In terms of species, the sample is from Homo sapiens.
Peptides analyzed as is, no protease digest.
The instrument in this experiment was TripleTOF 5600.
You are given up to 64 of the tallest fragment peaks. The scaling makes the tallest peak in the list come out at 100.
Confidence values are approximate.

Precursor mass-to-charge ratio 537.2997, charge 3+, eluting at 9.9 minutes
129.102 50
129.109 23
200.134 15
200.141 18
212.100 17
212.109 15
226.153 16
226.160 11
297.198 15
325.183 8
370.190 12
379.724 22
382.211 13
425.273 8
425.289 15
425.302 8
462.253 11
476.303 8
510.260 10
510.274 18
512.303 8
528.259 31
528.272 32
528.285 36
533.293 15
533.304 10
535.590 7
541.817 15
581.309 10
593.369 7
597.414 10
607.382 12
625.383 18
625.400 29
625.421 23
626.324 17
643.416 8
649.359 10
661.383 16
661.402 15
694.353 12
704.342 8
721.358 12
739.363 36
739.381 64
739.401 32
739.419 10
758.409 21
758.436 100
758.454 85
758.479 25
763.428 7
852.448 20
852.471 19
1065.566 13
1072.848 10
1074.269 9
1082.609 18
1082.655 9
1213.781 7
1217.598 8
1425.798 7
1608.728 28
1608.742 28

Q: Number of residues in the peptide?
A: Length: 15 residues.

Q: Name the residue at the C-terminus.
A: Residue: aspartate (D).

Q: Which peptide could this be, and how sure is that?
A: [Acetyl]-AAKSQPNIPKAKSLD [0.99]

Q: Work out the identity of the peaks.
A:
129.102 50 ?
129.109 23 ?
200.134 15 ?
200.141 18 ?
212.100 17 ?
212.109 15 ?
226.153 16 ?
226.160 11 ?
297.198 15 ?
325.183 8 int PNI
370.190 12 b7(2+)
379.724 22 y7(2+)
382.211 13 b4-H2O
425.273 8 ?
425.289 15 int PKAK
425.302 8 ?
462.253 11 y4
476.303 8 ?
510.260 10 ?
510.274 18 b5-H2O
512.303 8 ?
528.259 31 ?
528.272 32 b5
528.285 36 ?
533.293 15 y5
533.304 10 y10-NH3(2+)
535.590 7 ?
541.817 15 y10(2+)
581.309 10 ?
593.369 7 ?
597.414 10 ?
607.382 12 ?
625.383 18 ?
625.400 29 int PKAKSL
625.421 23 ?
626.324 17 ?
643.416 8 ?
649.359 10 y12(2+)
661.383 16 y6
661.402 15 ?
694.353 12 ?
704.342 8 ?
721.358 12 b7-H2O
739.363 36 ?
739.381 64 b7
739.401 32 ?
739.419 10 ?
758.409 21 ?
758.436 100 y7
758.454 85 ?
758.479 25 ?
763.428 7 ?
852.448 20 b8
852.471 19 ?
1065.566 13 y10-NH3
1072.848 10 ?
1074.269 9 ?
1082.609 18 y10
1082.655 9 ?
1213.781 7 ?
1217.598 8 ?
1425.798 7 y13
1608.728 28 ?
1608.742 28 ?

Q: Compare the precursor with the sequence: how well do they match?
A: The calculated m/z equals 537.3018; accordingly, the error equals -3.9 ppm.